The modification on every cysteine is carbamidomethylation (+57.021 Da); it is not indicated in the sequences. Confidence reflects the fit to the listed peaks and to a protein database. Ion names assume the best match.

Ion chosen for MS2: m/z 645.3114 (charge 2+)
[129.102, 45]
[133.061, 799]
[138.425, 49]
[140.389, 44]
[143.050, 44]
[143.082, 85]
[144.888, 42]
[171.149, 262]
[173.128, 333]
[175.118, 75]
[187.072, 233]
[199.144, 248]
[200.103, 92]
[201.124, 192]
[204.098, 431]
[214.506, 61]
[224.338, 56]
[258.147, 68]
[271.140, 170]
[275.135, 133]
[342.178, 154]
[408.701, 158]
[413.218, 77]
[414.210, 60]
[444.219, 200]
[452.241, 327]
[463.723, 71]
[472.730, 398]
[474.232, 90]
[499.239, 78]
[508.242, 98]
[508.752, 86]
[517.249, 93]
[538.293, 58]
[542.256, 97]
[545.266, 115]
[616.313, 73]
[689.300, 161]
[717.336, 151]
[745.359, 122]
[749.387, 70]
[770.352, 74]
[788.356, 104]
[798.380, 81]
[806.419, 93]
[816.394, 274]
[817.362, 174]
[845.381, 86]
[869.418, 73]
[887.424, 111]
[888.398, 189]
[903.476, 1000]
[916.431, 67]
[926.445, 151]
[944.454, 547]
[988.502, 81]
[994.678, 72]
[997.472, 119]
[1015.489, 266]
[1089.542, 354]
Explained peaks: 133.061 [y1], 944.454 [b11], 204.098 [y2], 816.394 [b9], 1015.489 [b12], 171.149 [a2], 199.144 [b2], 187.072 [y2-NH3], 271.140 [AAGA internal], 926.445 [b11-H2O], 275.135 [y3], 745.359 [b8], 997.472 [b12-H2O], 887.424 [b10], 200.103 [AAG internal], 474.232 [b5], 143.082 [AA internal], 798.380 [b9-H2O], 616.313 [b7], 869.418 [b10-H2O]
Top hit: VVGSMAAEAAGAAAN
Est. probability: 99%
Modifications: none | Molecular formula: C52H88N16O20S | Bonds covered: 10 of 14 | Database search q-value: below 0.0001 | Protein: NMT1/THI5 like protein (FEAC_16880, A0A0D8FTJ8) | Residues: 115-129 | Stretches of unproven order: G3-M5

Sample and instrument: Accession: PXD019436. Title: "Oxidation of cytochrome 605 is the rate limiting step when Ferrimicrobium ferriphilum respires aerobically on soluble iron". The sample is from Ferrimicrobium acidiphilum DSM 19497. The sample was digested using trypsin. Tandem mass spectra were obtained on Orbitrap Fusion by means of HCD fragmentation.